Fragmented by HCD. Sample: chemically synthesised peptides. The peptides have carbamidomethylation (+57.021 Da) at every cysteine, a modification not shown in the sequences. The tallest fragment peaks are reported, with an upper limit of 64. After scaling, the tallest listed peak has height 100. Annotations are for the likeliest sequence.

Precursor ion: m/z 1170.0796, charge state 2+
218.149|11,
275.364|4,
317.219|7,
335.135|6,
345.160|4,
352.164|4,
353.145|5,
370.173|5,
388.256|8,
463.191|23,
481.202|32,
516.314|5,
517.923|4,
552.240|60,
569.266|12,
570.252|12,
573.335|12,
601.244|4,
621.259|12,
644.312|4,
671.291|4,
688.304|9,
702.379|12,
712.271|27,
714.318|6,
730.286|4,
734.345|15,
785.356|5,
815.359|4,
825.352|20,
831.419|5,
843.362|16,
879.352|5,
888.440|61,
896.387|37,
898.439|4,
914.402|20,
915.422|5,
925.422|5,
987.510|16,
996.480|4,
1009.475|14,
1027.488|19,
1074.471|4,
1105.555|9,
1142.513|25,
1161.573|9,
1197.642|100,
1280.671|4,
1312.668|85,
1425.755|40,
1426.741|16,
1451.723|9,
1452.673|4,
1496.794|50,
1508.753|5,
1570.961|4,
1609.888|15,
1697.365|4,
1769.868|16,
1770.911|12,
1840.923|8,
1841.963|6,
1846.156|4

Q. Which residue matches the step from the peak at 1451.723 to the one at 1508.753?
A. A residue mass of 57.021, that of glycine (G), matches the observed gap of 57.030.

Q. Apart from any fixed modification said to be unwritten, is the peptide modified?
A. The answer is no.

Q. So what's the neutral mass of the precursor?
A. 2338.145 Da, calculated as (m/z − 1.00728) × 2.

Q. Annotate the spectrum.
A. y2 at 218.149 | y3 at 317.219 | y4 at 388.256 | y6 at 516.314 | y7 at 573.335 | y8 at 702.379 | y9 at 831.419 | y10 at 888.440 | y11 at 987.510 | y13 at 1197.642 | y14 at 1312.668 | y15 at 1425.755 | y16 at 1496.794 | y17 at 1609.888 | y19 at 1840.923 | y23^2+ at 1105.555 | b6 at 570.252 | b7 at 730.286 | b8 at 843.362 | b9 at 914.402 | b10 at 1027.488 | b11 at 1142.513 | b14 at 1451.723 | b15 at 1508.753 | b4-18 at 353.145 | b5-18 at 481.202 | b6-18 at 552.240 | b7-18 at 712.271 | b8-18 at 825.352 | b9-18 at 896.387 | b10-18 at 1009.475 | precursor-17^2+ at 1161.573 | internal ACL at 345.160 | internal PGSQ at 370.173 | internal PGSQAC at 601.244

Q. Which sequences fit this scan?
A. EPGSQACLAIDPLVGEEGGAAVAK, 0.99

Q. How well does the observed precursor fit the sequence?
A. Theoretical m/z = 1170.0810, thus error = -1.2 ppm.

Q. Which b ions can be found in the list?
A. b6, b7, b8, b9, b10, b11, b14 and b15.